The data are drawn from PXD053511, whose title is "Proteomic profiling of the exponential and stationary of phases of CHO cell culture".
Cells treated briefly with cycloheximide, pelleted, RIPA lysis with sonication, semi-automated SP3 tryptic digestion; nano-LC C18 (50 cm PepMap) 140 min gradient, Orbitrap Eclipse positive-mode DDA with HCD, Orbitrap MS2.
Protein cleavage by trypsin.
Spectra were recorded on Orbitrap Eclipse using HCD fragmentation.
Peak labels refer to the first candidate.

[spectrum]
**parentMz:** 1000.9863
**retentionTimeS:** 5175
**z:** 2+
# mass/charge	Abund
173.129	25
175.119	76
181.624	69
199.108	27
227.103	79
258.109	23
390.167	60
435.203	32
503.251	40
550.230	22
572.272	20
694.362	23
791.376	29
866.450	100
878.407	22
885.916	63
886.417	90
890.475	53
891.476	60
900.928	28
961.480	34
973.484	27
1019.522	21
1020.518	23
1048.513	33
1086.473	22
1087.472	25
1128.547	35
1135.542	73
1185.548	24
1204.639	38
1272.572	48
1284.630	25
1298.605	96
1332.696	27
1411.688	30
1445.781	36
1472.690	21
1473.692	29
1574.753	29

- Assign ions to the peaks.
  a2 173.129, int PEY 390.167, y4 435.203, int LPEY 503.251, y5 550.230, b5-H2O 572.272, y7 791.376, y16 2+ 900.928, y9 961.480, y10 1048.513, y11 1135.542, y12 1298.605, y13 1411.688, y14 1574.753

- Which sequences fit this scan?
  SLPEYLYSSGLLQDC(+57.02)GAK - 99%

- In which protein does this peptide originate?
  Acyl-coenzyme A thioesterase MBLAC2 (Mblac2, G3HL72), residues 52 to 69.